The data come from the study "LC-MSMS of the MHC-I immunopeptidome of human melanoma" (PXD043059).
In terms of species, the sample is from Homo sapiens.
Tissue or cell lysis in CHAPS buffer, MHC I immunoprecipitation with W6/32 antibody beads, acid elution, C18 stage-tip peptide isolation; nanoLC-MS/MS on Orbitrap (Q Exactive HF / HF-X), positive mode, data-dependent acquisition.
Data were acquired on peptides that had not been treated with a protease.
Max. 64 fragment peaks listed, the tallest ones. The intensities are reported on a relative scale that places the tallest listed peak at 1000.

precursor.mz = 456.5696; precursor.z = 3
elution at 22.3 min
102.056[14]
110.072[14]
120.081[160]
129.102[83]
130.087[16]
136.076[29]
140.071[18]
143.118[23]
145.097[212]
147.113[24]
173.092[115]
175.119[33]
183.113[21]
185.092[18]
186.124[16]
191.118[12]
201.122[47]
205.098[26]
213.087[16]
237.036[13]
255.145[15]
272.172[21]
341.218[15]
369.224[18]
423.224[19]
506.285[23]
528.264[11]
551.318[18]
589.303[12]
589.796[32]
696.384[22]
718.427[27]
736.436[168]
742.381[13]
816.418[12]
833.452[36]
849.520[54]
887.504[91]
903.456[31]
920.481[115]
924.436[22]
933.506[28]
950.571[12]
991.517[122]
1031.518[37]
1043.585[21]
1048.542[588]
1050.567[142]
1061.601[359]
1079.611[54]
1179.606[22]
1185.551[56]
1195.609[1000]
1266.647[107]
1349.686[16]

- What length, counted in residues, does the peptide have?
  14 amino acid residues.

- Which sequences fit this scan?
  TAFGASGGGRPHPR, probability 0.99

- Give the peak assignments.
  y1: 175.119
y2: 272.172
y4: 506.285
y8: 833.452
y9: 920.481
y10: 991.517
y11: 1048.542
y12: 1195.609
y13: 1266.647
b2: 173.092
y2-NH3: 255.145
y8-NH3: 816.418
y9-NH3: 903.456
y11-NH3: 1031.518
y12-H2O++: 589.303
y12-NH3++: 589.796
a2: 145.097
internal-FG: 205.098
immonium H: 110.072
immonium F: 120.081

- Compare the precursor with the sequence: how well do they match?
  The error is +1.1 ppm, given a calculated m/z of 456.5691.

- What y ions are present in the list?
  y1, y2, y4, y8, y9, y10, y11, y12 and y13.

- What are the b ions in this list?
  b2.